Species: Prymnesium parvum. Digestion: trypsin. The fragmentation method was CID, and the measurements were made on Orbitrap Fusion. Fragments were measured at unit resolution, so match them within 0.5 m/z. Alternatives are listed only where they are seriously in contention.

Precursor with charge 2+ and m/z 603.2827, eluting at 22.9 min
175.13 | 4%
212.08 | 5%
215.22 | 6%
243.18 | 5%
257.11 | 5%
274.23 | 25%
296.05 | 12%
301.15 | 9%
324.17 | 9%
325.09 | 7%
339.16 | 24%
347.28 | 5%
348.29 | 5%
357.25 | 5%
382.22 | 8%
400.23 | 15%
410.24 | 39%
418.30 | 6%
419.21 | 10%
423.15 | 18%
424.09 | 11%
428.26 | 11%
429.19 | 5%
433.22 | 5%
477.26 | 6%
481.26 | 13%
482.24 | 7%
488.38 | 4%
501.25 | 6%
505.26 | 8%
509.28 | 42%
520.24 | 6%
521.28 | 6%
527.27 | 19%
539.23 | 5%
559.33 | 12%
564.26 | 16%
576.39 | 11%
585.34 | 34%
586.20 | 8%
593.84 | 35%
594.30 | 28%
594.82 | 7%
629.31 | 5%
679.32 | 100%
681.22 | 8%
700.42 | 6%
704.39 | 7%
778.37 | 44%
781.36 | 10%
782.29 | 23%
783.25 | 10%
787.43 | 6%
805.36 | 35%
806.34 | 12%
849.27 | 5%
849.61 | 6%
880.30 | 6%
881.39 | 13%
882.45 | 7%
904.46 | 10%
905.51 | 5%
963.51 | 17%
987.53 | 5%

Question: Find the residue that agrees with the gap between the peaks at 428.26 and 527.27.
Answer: With a residue mass of 99.07, valine (V) matches the gap of 99.01.

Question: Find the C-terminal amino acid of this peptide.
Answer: Lysine, written K.

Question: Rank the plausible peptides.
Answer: ELNAVDSENSK
Conf.: very high

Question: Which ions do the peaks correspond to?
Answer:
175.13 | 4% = none
212.08 | 5% = none
215.22 | 6% = a2
243.18 | 5% = b2
257.11 | 5% = none
274.23 | 25% = none
296.05 | 12% = none
301.15 | 9% = none
324.17 | 9% = none
325.09 | 7% = none
339.16 | 24% = b3-H2O
347.28 | 5% = none
348.29 | 5% = none
357.25 | 5% = b3
382.22 | 8% = none
400.23 | 15% = a4
410.24 | 39% = b4-H2O
418.30 | 6% = none
419.21 | 10% = none
423.15 | 18% = none
424.09 | 11% = none
428.26 | 11% = b4
429.19 | 5% = none
433.22 | 5% = none
477.26 | 6% = y4
481.26 | 13% = none
482.24 | 7% = none
488.38 | 4% = none
501.25 | 6% = none
505.26 | 8% = none
509.28 | 42% = b5-H2O
520.24 | 6% = none
521.28 | 6% = none
527.27 | 19% = b5
539.23 | 5% = none
559.33 | 12% = none
564.26 | 16% = y5
576.39 | 11% = none
585.34 | 34% = none
586.20 | 8% = none
593.84 | 35% = precursor-H2O++
594.30 | 28% = none
594.82 | 7% = none
629.31 | 5% = none
679.32 | 100% = y6
681.22 | 8% = none
700.42 | 6% = none
704.39 | 7% = none
778.37 | 44% = y7
781.36 | 10% = none
782.29 | 23% = none
783.25 | 10% = none
787.43 | 6% = none
805.36 | 35% = none
806.34 | 12% = none
849.27 | 5% = none
849.61 | 6% = none
880.30 | 6% = none
881.39 | 13% = none
882.45 | 7% = none
904.46 | 10% = none
905.51 | 5% = none
963.51 | 17% = y9
987.53 | 5% = none